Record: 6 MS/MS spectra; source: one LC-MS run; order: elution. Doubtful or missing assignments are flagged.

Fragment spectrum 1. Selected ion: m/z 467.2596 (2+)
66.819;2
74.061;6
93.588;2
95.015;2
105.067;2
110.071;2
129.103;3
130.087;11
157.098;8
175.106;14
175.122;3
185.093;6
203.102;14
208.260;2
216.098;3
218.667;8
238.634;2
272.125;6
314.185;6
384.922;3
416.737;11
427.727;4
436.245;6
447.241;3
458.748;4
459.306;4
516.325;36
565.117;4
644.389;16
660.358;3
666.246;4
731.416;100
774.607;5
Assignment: TTSQGGVKR (95%)
Mass error: +0.8 ppm
From protein: Negative elongation factor E (NELFE, P18615)
Peak labels: 74.061 is a1, 129.103 is internal-GV-28, 157.098 is internal-GV, 175.106 is a2, 175.122 is y1, 185.093 is b2-18, 203.102 is b2, 216.098 is internal-SQ, 272.125 is b3-18, 314.185 is y6-17^2, 416.737 is y8^2, 458.748 is prec-17^2, 459.306 is y4, 516.325 is y5, 644.389 is y6, 731.416 is y7

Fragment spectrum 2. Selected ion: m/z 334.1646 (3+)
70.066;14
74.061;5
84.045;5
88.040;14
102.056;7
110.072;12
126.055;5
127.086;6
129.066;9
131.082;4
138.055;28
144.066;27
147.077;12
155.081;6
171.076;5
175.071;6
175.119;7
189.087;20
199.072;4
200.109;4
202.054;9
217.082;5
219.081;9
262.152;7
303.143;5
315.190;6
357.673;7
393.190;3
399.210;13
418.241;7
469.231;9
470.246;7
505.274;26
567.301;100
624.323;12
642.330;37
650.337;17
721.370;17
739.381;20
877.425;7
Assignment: SSSPHSGVSR (95%)
Mass error: -1.4 ppm
From protein: Mitogen-activated protein kinase kinase kinase 3 (MAP3K3, Q99759)
Peak labels: 70.066 is imm. P, 110.072 is imm. H, 147.077 is a2, 175.071 is b2, 175.119 is y1, 262.152 is y2, 418.241 is y4, 505.274 is y5, 624.323 is y6-18, 642.330 is y6, 721.370 is y7-18, 739.381 is y7

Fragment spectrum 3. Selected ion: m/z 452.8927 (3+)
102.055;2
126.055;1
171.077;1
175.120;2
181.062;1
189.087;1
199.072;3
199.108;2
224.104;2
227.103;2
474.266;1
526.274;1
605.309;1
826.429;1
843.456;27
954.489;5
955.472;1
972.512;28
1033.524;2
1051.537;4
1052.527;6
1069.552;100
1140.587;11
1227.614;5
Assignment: ESAPEGQAQQRR (98%)
Mass error: +1.5 ppm
From protein: Y-box-binding protein 1 (YBX1, P67809)
Peak labels: 102.055 is a1, 175.120 is y1, 189.087 is a2, 199.072 is b2-18, 199.108 is internal-PE-28, 227.103 is internal-PE, 526.274 is y9-18^2, 605.309 is y11-18^2, 826.429 is y7-17, 843.456 is y7, 954.489 is y8-18, 955.472 is y8-17, 1051.537 is y9-18, 1052.527 is y9-17, 1069.552 is y9, 1140.587 is y10, 1227.614 is y11

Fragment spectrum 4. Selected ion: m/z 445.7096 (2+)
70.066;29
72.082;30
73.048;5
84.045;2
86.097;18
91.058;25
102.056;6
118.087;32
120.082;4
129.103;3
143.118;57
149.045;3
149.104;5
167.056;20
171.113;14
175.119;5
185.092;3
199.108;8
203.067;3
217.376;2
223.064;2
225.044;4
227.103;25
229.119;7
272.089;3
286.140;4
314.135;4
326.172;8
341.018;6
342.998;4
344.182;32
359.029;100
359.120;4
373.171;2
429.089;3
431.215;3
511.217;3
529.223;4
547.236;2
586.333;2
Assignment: GIDSSSPEV (90%)
Mass error: +2.0 ppm
From protein: Poly(rC)-binding protein 1 (PCBP1, Q15365)
Peak labels: 70.066 is imm. P, 72.082 is imm. V, 84.045 is imm. E-18, 86.097 is imm. L/I, 102.056 is imm. E, 118.087 is y1, 143.118 is a2, 171.113 is b2, 185.092 is internal-SP, 199.108 is internal-PE-28, 203.067 is internal-DS, 227.103 is internal-PE, 229.119 is y2-18, 286.140 is b3, 314.135 is internal-SPE, 326.172 is y3-18, 344.182 is y3, 373.171 is b4, 431.215 is y4, 529.223 is b6-18, 547.236 is b6

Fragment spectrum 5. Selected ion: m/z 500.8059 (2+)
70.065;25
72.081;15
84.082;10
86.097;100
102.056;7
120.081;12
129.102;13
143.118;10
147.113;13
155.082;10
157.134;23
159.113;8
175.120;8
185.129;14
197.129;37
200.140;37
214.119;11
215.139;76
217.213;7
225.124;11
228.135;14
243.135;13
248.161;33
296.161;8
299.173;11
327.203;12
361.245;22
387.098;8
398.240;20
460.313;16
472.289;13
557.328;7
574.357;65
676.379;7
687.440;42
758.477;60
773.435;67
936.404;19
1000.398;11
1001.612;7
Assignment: ELALNVITK (99%)
Mass error: +0.8 ppm
From protein: Cyclin-H (CCNH, P51946)
Peak labels: 72.081 is imm. V, 84.082 is imm. K-17, 86.097 is imm. L/I, 102.056 is a1, 129.102 is y1-18, 147.113 is y1, 157.134 is internal-LA-28, 185.129 is internal-LA, 200.140 is internal-LN-28, 214.119 is internal-NV, 215.139 is a2, 225.124 is b2-18, 228.135 is internal-LN, 243.135 is b2, 248.161 is y2, 296.161 is b3-18, 299.173 is internal-ALN, 327.203 is internal-LNV, 361.245 is y3, 398.240 is internal-ALNV, 460.313 is y4, 557.328 is y5-17, 574.357 is y5, 687.440 is y6, 758.477 is y7

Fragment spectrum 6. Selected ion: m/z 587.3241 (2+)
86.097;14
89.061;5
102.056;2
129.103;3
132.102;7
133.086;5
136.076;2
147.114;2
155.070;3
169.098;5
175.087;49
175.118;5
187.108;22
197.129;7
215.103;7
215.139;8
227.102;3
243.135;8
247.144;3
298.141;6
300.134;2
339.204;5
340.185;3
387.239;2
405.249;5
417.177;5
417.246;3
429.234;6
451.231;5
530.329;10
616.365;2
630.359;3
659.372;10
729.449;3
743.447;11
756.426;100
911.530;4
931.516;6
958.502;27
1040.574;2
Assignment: EISDLNELLK (65%) or none of these (35%)
Peak labels: 86.097 is imm. L/I, 102.056 is a1, 129.103 is y1-18, 147.114 is y1, 215.139 is a2, 243.135 is b2, 616.365 is y5, 729.449 is y6, 931.516 is y8

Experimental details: Origin (species): Homo sapiens. Recorded for this sample: extract: MHC class I immunoprecipitated peptides. Protease treatment was omitted before the peptides were measured. The spectra were recorded on orbitrap.